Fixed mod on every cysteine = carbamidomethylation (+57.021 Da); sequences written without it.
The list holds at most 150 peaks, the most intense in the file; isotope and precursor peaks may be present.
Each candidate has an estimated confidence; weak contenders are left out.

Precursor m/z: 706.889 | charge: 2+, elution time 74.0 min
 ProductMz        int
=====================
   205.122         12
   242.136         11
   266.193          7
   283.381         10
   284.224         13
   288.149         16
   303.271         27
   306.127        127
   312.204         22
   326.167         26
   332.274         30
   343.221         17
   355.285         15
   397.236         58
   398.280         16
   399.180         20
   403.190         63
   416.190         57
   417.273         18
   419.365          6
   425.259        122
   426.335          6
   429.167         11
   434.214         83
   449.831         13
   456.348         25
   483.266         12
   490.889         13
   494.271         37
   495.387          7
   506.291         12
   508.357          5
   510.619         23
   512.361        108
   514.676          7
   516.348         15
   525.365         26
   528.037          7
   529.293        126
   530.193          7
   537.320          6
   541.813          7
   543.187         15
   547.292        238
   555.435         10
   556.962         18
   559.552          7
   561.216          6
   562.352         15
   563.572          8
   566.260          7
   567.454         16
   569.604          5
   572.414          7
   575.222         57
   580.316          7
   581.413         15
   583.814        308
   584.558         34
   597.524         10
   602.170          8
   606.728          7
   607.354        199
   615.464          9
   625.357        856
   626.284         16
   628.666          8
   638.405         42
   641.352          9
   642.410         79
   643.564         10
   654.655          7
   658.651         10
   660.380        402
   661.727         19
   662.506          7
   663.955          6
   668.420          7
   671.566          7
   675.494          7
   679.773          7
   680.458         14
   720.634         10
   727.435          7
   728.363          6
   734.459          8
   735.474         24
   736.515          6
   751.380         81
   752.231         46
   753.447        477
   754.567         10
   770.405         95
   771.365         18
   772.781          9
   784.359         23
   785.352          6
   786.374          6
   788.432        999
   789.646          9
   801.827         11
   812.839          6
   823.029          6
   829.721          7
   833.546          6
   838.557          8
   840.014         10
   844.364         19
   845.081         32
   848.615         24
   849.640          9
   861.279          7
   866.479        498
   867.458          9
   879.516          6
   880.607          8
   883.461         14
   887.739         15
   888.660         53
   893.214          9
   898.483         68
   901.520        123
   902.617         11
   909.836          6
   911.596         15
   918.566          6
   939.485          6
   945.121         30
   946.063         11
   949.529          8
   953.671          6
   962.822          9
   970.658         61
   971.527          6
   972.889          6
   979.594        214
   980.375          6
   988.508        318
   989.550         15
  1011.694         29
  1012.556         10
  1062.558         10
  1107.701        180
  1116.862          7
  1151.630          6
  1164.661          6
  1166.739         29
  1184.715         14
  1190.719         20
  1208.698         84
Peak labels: y3 +QTW (434.21); y4 +L (547.29); y5 +I (660.38); y6 +Q (788.43); y7 +L (901.52); y10 +PVS (1184.72); b3 +LDP (326.17); b6 +VSL (625.36); b8 +QI (866.48); b9 +L (979.59); b11 +QT (1208.70); y3-18 (416.19); y4-18 (529.29); y6-18 (770.41); y8-17 (971.53); b5-18 (494.27); b6-18 (607.35); b11-18 (1190.72)
Best hit: LDPVSLQILQTW
Assignment confidence: 99%
Competing matches: -
Mods: none; Molecular formula: C66H105N15O19; Calculated monoisotopic mass: 1411.7711 Da; Intensity explained: 53%; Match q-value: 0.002; Measured neutral mass: 1411.763 Da; Order not shown by the fragments: L1-D2, V4-S5, Q10-T11

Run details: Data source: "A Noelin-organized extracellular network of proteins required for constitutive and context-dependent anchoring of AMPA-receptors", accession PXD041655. Species listed for the study: Mus musculus and Rattus norvegicus. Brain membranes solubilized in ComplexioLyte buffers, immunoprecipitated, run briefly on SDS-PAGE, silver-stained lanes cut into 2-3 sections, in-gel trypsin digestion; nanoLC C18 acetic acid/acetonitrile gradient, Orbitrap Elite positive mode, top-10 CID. The sample: method: Orbitrap Elite, nanoLC-MS/MS, CID top-10, positive; genotype: wild type; treatment: affinity purification with anti-His-tag antibody. enzyme=trypsin. Which fragmentation method? CID.